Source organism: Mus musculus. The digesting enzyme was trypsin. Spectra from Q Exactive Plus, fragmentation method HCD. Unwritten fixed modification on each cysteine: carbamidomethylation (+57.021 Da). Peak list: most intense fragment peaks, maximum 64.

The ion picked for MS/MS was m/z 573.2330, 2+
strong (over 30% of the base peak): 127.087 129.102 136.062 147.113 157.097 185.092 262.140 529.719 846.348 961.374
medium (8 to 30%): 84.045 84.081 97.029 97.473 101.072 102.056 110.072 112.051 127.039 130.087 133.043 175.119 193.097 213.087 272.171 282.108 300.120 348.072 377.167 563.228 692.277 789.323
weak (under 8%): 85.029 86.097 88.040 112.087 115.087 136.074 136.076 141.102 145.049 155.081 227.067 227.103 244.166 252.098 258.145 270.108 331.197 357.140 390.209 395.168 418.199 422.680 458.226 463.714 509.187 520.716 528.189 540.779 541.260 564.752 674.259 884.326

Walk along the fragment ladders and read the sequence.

The neutral mass calculated from the precursor m/z 573.2330 and charge 2+ is 1144.451 Da.

y ladder (C-terminus first), start = water + proton (19.018):
y1 147.113: +128.095 = K
y2 262.140: +115.027 = D
y3 377.167: +115.027 = D
y? 563.228: +186.061 = tentatively W, or A + D, or E + G, order unknown
y? 692.277: +129.049 = E
y? 789.323: +97.046 = P
y? 846.348: +57.025 = G
y? 961.374: +115.026 = D
Interval from the last y ion to the full peptide (MH+): 184.08 = tentatively P + S, order unknown

The b ions, taken from the N-terminus, build up from a proton (1.007):
b2 185.092: +184.085 = tentatively P + S, order unknown
b3 300.120: +115.028 = D
b4 357.140: +57.020 = G
b? 884.326: +527.186 = residues left unassigned
Subtracting water and the last b ion from MH+: 243.12 = tentatively D + K, or R + S, order unknown

So far the sequence reads {184.085}DGPE{186.061}DDK, with masses in place of the unread parts.

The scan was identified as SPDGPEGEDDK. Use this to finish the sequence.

SP weighs 184.085, for the gap of 184.085.
GE weighs 186.064, for the gap of 186.061.
Peptide mass: 1144.452 Da (calculated).

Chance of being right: 0.99
Marked peaks:
147.113 → y1
262.140 → y2
377.167 → y3
563.228 → y5
692.277 → y6
789.323 → y7
395.168 → y7(2+)
846.348 → y8
961.374 → y9
529.719 → y10(2+)
185.092 → b2
300.120 → b3
357.140 → b4
884.326 → b9
129.102 → y1-H2O
130.087 → y1-NH3
674.259 → y6-H2O
520.716 → y10-H2O(2+)
282.108 → b3-H2O
157.097 → a2
127.087 → internal GP-CO
155.081 → internal GP
213.087 → internal PD
227.103 → internal PE
270.108 → internal PDG
84.045 → imm E-H2O
84.081 → imm K-NH3
88.040 → imm D
102.056 → imm E